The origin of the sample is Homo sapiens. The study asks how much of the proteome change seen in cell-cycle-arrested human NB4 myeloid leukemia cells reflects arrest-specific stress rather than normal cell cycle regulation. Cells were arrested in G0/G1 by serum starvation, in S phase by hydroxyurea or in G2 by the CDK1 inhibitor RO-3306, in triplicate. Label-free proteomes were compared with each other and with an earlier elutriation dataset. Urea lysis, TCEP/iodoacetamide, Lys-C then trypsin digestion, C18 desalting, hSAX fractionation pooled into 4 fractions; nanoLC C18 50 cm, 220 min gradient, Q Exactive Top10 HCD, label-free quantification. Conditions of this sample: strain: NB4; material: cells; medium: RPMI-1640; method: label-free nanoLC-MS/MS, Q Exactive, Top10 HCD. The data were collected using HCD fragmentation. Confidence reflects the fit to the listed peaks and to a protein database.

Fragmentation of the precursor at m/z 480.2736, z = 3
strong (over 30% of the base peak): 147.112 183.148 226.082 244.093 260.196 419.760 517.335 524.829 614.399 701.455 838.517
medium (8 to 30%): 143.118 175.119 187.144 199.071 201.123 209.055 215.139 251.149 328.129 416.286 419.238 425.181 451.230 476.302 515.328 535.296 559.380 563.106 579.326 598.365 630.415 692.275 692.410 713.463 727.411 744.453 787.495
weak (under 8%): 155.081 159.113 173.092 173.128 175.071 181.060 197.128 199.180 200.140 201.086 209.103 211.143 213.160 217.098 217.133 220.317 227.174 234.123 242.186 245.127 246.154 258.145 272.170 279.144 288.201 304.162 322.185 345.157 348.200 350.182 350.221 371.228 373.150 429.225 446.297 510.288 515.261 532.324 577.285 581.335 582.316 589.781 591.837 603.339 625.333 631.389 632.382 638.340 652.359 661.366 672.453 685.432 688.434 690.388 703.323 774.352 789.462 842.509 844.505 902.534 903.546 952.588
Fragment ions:
* 147.112 = y1
* 260.196 = y2
* 416.286 = y4
* 517.335 = y5
* 630.415 = y6
* 701.455 = y7
* 838.517 = y8
* 419.760 = y8^2
* 476.302 = y9^2
* 524.829 = y10^2
* 350.221 = y10^3
* 598.365 = y11^2
* 244.093 = b2
* 242.186 = y2-H2O
* 226.082 = b2-H2O
* 373.150 = b3-H2O
* 638.340 = b12-NH3^2
* 183.148 = internal PI-CO
* 187.144 = internal IT-CO
* 197.128 = internal IT-H2O
* 209.103 = internal HA
* 211.143 = internal PI
* 213.160 = internal VL
* 215.139 = internal IT
* 217.133 = internal FP-CO
* 245.127 = internal FP
* 251.149 = internal IH
* 258.145 = internal TGV
* 322.185 = internal IHA
* 348.200 = internal PIH
* 371.228 = internal ITGV
* 419.238 = internal PIHA
* 532.324 = internal PIHAI
Putative peptide: ENFPIHAITGVLK (very strong, 99%)
PTMs: none
Error: +0.7 ppm
Share of listed intensity explained: 55%
Protein's organism: Homo sapiens
Neutral mass: 1437.799 Da